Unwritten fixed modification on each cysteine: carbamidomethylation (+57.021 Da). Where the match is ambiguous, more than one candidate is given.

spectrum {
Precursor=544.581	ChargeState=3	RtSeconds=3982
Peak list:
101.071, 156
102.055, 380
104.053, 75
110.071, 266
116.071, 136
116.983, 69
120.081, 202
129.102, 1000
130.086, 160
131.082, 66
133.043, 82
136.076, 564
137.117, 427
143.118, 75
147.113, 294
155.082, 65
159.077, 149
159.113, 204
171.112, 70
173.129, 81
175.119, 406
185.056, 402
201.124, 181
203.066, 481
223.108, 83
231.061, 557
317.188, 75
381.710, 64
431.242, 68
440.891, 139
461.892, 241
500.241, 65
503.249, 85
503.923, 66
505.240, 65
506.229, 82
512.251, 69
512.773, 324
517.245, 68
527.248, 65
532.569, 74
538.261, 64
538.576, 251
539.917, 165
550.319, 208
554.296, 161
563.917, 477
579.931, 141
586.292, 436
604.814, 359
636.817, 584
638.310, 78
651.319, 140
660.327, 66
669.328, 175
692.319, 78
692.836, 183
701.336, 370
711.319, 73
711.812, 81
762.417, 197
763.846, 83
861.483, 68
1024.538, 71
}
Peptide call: DDETM[Oxidation]YVESKKDR
Assignment confidence: 0.99
Modified residues: oxidation on M5
Calculated monoisotopic mass: 1630.7145 Da
Intensity explained: 43%
Bond coverage: 8 of 12
From protein: Actin-related protein 2/3 complex subunit 2 (ARPC2, O15144)
Residues: 148-160
Protein's organism: Homo sapiens
Order not fixed by the main ion series: S9-D12
Annotated peaks: 636.817 -> y10++, 136.076 -> Imm-Y, 231.061 -> b2, 203.066 -> a2, 586.292 -> y9++, 175.119 -> y1, 102.055 -> Imm-E, 701.336 -> y11++, 604.814 -> y10-CH4SO++, 512.773 -> y8++, 538.576 -> precursor-H2O+++, 762.417 -> y6, 554.296 -> y9-CH4SO++, 317.188 -> y5++, 104.053 -> Imm-M, 1024.538 -> y8, 431.242 -> y7++, 861.483 -> y7, 381.710 -> y6++

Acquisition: Sample from Homo sapiens. Sample conditions: material: breast tumour tissue (FFPE) spiked with super-SILAC mix. Digestion: trypsin. Ions fragmented via HCD.